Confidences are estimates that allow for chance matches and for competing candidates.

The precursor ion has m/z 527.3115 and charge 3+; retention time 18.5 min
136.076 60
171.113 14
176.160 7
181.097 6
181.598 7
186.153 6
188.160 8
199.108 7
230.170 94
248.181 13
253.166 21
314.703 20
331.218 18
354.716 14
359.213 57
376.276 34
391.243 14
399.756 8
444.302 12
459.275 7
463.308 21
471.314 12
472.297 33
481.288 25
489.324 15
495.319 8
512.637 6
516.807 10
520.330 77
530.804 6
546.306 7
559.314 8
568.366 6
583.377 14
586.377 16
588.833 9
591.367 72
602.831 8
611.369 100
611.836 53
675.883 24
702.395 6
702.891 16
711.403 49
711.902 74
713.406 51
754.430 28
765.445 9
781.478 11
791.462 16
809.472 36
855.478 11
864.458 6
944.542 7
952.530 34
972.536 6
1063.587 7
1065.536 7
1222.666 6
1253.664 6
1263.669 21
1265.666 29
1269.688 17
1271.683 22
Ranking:
1) [+229.1629]-EIRPTYAGSK[+229.1629] (99%)
Modifications: a TMT 6/10/11-plex tag on the N-terminus and a TMT 6/10/11-plex tag on K10
Calculated monoisotopic mass: 1578.9135 Da
Explained intensity: 48%
Cleavages seen: 9 of 9
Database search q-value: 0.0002
Precursor neutral mass: 1578.913 Da
Explained peaks:
136.076 60 immonium Y
171.113 14 internal-PT-CO
176.160 7 unassigned
181.097 6 internal-PT-H2O
181.598 7 unassigned
186.153 6 unassigned
188.160 8 unassigned
199.108 7 internal-PT
230.170 94 intact tag
248.181 13 unassigned
253.166 21 unassigned
314.703 20 b3++
331.218 18 a1+
354.716 14 b4-NH3++
359.213 57 b1+
376.276 34 y1+
391.243 14 unassigned
399.756 8 unassigned
444.302 12 a2+
459.275 7 unassigned
463.308 21 y2+
471.314 12 unassigned
472.297 33 b2+
481.288 25 unassigned
489.324 15 unassigned
495.319 8 unassigned
512.637 6 unassigned
516.807 10 unassigned
520.330 77 y3+
530.804 6 b7++
546.306 7 y8-NH3++
559.314 8 b8++
568.366 6 unassigned
583.377 14 unassigned
586.377 16 unassigned
588.833 9 unassigned
591.367 72 y4+
602.831 8 b9++
611.369 100 unassigned
611.836 53 unassigned
675.883 24 unassigned
702.395 6 unassigned
702.891 16 unassigned
711.403 49 unassigned
711.902 74 unassigned
713.406 51 unassigned
754.430 28 y5+
765.445 9 unassigned
781.478 11 unassigned
791.462 16 unassigned
809.472 36 b5-NH3+
855.478 11 y6+
864.458 6 unassigned
944.542 7 unassigned
952.530 34 y7+
972.536 6 b6-NH3+
1063.587 7 unassigned
1065.536 7 unassigned
1222.666 6 unassigned
1253.664 6 unassigned
1263.669 21 unassigned
1265.666 29 unassigned
1269.688 17 unassigned
1271.683 22 unassigned

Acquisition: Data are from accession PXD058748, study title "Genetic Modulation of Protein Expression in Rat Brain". Taxonomy: Rattus norvegicus. The sample: material: whole brain. Proteins were digested with trypsin. The instrument was Orbitrap Fusion, and the fragmentation method was HCD.